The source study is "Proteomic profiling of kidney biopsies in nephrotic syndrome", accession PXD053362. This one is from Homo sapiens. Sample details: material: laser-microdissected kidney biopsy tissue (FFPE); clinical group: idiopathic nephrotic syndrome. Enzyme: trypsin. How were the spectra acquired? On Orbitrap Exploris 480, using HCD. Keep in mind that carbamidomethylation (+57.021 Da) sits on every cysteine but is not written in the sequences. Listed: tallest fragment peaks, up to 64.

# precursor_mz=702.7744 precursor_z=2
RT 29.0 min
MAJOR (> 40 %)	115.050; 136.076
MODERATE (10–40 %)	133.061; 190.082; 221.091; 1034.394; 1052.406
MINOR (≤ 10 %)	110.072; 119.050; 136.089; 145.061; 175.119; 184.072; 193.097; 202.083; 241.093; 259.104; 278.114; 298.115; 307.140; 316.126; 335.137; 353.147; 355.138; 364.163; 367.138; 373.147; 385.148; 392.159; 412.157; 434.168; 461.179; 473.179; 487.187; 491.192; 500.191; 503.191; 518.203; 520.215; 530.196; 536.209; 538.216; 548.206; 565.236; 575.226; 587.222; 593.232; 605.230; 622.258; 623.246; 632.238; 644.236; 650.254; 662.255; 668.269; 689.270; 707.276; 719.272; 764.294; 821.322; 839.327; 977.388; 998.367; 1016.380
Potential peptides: {"GGSGGSYGGGGSGGGYGGG": "very strong"}
PTMs: none; Theoretical neutral mass: 1403.5338 Da; Precursor mass error: +0.3 ppm; Source protein: Keratin, type I cytoskeletal 9 (KRT9, P35527); Location: 491-509; Neutral mass: 1403.534 Da
Marked peaks:
b2: 115.050
y2: 133.061
imm. Y: 136.076
int(GS): 145.061
b3-H2O: 184.072
y3: 190.082
int(YG-CO): 193.097
b3: 202.083
int(YG): 221.091
b4-H2O: 241.093
b4: 259.104
int(YGG): 278.114
b5-H2O: 298.115
b5: 316.126
y4-H2O: 335.137
y4: 353.147
b6-H2O: 385.148
b7-H2O: 548.206
y8-H2O: 593.232
b8-H2O: 605.230
b8: 623.246
y9-H2O: 650.254
b9-H2O: 662.255
y9: 668.269
y10-H2O: 707.276
b10-H2O: 719.272
y11-H2O: 764.294
y12-H2O: 821.322
y12: 839.327
b14-H2O: 977.388
b15-H2O: 1034.394
b15: 1052.406